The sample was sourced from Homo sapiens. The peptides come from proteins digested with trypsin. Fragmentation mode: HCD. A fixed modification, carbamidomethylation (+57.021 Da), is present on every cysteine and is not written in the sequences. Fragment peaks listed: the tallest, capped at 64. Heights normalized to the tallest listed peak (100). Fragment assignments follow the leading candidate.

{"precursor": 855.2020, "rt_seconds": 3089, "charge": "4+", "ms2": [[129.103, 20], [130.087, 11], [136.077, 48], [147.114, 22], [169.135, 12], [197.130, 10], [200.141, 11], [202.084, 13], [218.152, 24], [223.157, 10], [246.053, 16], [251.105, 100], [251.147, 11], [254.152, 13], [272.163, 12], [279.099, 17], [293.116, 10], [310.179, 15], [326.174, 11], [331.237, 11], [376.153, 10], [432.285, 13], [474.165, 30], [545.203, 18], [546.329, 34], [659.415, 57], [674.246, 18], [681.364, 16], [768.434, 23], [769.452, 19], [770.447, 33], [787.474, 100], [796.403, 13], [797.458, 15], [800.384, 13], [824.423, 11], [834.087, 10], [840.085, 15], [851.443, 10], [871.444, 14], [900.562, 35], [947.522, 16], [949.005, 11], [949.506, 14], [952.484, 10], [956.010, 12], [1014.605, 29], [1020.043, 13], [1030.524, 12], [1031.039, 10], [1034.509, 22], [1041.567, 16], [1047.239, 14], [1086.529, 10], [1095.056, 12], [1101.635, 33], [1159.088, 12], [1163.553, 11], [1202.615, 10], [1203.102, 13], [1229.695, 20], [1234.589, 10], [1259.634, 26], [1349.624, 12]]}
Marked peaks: 129.103 (y1-H2O) | 130.087 (y1-NH3) | 136.077 (imm(Y)) | 147.114 (y1) | 169.135 (int PV-CO) | 197.130 (int PV) | 200.141 (y2-H2O) | 202.084 (int SN) | 218.152 (y2) | 251.105 (a2) | 254.152 (int IGT-H2O) | 272.163 (int IGT) | 279.099 (b2) | 293.116 (int YE) | 326.174 (int PVE) | 331.237 (y3) | 376.153 (b3) | 432.285 (y4) | 546.329 (y5) | 659.415 (y6) | 770.447 (y7-NH3) | 787.474 (y7) | 840.085 (b22+++) | 900.562 (y8) | 949.005 (b16++) | 949.506 (b16++ 13C) | 1014.605 (y9) | 1047.239 (y28+++) | 1095.056 (b18++) | 1101.635 (y10) | 1159.088 (b20++) | 1202.615 (b21++) | 1229.695 (y12) | 1259.634 (b22++)
Putative peptide: DYPVEKYFRDAKIGTIYEGASNIQLNTIAK
Conf.: secure
Precursor mass error: +5.0 ppm
Matched intensity: 66%
Bond coverage: 14 of 29
Taxon: Homo sapiens
Observed mass: 3416.779 Da
Order not shown by the fragments: D1-Y2, V4-I16, Y17-E18, G19-A20